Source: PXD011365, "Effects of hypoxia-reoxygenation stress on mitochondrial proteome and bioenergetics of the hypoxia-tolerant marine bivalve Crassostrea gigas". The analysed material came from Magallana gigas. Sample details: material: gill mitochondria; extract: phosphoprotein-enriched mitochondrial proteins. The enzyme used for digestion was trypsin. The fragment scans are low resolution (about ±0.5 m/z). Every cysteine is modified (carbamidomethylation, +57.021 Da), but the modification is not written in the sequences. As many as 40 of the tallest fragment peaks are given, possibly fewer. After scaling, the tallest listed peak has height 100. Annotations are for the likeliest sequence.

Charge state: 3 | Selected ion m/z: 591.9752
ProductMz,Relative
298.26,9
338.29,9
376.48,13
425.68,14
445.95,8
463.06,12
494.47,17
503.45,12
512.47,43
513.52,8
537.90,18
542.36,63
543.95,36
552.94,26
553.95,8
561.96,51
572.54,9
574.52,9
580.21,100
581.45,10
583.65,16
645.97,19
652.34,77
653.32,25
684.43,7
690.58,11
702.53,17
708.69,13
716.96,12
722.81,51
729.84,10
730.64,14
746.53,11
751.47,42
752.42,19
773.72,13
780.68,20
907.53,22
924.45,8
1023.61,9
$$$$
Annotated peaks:
  338.29 y2
  652.34 y5
  751.47 y6
  376.48 y6²⁺
  425.68 y7²⁺
  729.84 y14²⁺
  780.68 y15²⁺
  924.45 b10
  463.06 b10²⁺
  1023.61 b11
  512.47 b11²⁺
  561.96 b12²⁺
  503.45 b11-H2O²⁺
  552.94 b12-H2O²⁺
  645.97 b14-H2O²⁺
  298.26 b3-H2O or y4²⁺
  653.32 y5 iso1
  752.42 y6 iso1
Candidate peptides:
- ITTPPSAGQAVVGEQYR (prob. 99%)
Molecular formula: C77H124N22O26
Precursor neutral mass: 1772.904 Da